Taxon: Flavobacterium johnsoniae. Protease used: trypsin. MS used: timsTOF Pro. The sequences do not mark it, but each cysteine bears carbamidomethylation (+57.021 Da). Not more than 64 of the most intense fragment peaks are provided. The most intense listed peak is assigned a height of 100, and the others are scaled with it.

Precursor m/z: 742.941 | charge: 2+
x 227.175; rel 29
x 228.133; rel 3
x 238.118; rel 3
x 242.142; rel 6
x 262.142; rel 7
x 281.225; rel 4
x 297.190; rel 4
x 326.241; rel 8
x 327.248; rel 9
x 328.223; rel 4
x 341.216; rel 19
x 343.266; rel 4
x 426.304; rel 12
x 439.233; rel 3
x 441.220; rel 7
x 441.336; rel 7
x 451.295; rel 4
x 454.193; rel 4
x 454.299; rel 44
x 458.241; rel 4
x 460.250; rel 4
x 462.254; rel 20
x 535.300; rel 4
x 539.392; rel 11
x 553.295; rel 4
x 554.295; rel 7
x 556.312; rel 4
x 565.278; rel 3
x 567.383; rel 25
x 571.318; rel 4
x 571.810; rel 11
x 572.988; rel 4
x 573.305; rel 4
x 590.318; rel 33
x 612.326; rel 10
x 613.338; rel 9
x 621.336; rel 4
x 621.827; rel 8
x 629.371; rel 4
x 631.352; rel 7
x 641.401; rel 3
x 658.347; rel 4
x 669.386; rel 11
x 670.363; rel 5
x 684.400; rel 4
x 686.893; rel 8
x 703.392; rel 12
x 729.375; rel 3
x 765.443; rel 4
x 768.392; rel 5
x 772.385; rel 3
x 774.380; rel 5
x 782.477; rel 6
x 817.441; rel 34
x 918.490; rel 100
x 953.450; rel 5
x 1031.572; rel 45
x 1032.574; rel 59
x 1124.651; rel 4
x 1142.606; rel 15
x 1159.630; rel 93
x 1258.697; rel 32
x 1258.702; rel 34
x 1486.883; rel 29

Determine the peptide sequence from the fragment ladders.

The neutral mass calculated from the precursor m/z 742.941 and charge 2+ is 1483.867 Da.

Here is the y series, read from the C-terminus and starting from water plus a proton (19.018):
y2 262.142: +243.124 = possibly D + K, or R + S
y4 462.254: +200.112 = possibly L/I + S, or T + V
y5 590.318: +128.064 = Q
y6 703.392: +113.074 = L/I
y7 817.441: +114.049 = N
y8 918.490: +101.049 = T
y9 1031.572: +113.082 = L/I
y10 1159.630: +128.058 = Q
y11 1258.702: +99.072 = V
Gap between the last y ion and the whole peptide (MH+): 226.17 = possibly L/I + L/I

Take a proton (1.007) as the start and read the b series from the N-terminus:
b2 227.175: +226.168 = possibly L/I + L/I
b3 326.241: +99.066 = V
b4 454.299: +128.058 = Q
b5 567.383: +113.084 = L/I
b7 782.477: +215.094 = possibly N + T, or Q + S

Partial sequence: (226.168 Da)VQLTNLQ(200.112 Da)(243.124 Da). Read L as L or I.

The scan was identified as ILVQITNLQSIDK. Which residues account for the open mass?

IL weighs 226.168, for the gap of 226.168.
SI weighs 200.116, for the gap of 200.112.
DK weighs 243.122, for the gap of 243.124.
The peptide's calculated mass is 1483.861 Da.

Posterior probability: 99%
Ion assignments: y2 262.142; y4 462.254; y5 590.318; y6 703.392; y7 817.441; y8 918.490; y9 1031.572; y10 1159.630; y11 1258.702; b2 227.175; b3 326.241; b4 454.299; b5 567.383; b7 782.477; y10-NH3 1142.606; y10-H2O(2+) 571.318; y10-NH3(2+) 571.810; y11-NH3(2+) 621.336; b7-NH3 765.443; a4 426.304; a5 539.392; internal-VQ 228.133; internal-LVQ 341.216